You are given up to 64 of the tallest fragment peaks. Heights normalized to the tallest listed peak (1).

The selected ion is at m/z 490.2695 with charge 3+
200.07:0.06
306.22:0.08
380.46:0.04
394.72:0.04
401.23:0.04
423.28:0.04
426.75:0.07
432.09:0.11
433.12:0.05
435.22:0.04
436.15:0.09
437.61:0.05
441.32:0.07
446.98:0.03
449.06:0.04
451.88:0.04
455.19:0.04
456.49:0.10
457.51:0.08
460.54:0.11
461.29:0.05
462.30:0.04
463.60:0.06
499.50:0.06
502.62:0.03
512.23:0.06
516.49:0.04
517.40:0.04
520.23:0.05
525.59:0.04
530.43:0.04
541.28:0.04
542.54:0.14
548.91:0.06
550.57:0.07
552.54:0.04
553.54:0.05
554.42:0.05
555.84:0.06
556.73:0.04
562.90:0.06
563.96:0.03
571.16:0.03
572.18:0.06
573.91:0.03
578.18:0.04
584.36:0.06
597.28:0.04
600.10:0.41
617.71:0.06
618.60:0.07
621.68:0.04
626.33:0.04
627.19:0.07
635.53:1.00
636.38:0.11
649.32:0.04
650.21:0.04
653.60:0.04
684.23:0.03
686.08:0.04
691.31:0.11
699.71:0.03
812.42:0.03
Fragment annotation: 542.54 y10(2+), 600.10 y11(2+) +D, 635.53 y12(2+) +A, 200.07 b2 +AQ, 684.23 b7, 456.49 b10(2+) +VGA
Candidate peptides:
* AQADLGQVGANRLR (99%)
Molecular formula: C60H105N23O20 | Mass error: -2.7 ppm | Explained intensity: 36% | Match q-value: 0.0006 | Protein: Ribose 1,5-bisphosphate isomerase (HVO_0966, D4GV73) | Protein positions: 108-121 | Protein's organism: Haloferax volcanii | Residues the ladder does not order: A1-Q2, L5-Q7, V8-A10, N11-R14

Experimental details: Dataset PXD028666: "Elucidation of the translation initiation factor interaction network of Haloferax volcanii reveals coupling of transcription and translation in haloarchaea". Biological source: Haloferax volcanii. The study maps the protein-protein interaction network of archaeal translation initiation factors and RNA polymerase subunits in Haloferax volcanii. N-terminally His6-tagged baits were overproduced in deletion or wild-type strains, affinity isolated under high salt, and co-isolated proteins identified by LC-MS/MS, with DHFR-overproducing and empty-vector strains as negative controls, in three biological replicates. Conditions of this sample: material: cytoplasmic extract, nickel affinity eluate; extract: His6-tag co-affinity isolation, tryptic digest. Digest: trypsin. How were the spectra acquired? On LTQ Orbitrap Velos, using CID. The fragment scans are low resolution (about ±0.5 m/z).